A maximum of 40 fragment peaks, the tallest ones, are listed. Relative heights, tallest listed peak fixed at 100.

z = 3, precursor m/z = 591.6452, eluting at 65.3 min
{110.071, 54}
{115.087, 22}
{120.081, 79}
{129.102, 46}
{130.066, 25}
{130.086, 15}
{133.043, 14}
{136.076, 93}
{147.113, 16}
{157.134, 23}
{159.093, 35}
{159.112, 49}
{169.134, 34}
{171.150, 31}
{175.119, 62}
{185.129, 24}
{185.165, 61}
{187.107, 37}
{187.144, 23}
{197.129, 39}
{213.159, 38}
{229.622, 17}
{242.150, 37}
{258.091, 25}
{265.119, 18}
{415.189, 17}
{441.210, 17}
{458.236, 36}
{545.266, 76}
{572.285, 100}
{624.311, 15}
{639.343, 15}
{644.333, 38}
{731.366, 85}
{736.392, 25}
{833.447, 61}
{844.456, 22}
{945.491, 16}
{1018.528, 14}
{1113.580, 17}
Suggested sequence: IVMTQSPATLSVSPGER (prob. 0.99)
Modifications: none
Monoisotopic mass: 1771.9138 Da
Mass error: -0.0 ppm
Explained intensity: 33%
Cleavages seen: 9 of 16
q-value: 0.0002
Precursor neutral mass: 1771.914 Da
Cleavage: one end was not made by the enzyme
Order not fixed by the main ion series: I1-V2, M3-S6, P7-A8, P14-E16
Peak labels: y1 at 175.119, a2 at 185.165, b2 at 213.159, y4^2 at 229.622, y4-NH3 at 441.210, y4 at 458.236, y5 at 545.266, y6 at 644.333, y7 at 731.366, y8 at 844.456, y9 at 945.491, y11 at 1113.580

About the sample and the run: Source organism: Homo sapiens. Sample details: material: urine; method: Orbitrap Exploris 480, FAIMS 3 compensation voltages, 180 min gradient. enzyme=trypsin. Note that fragmentation was by HCD.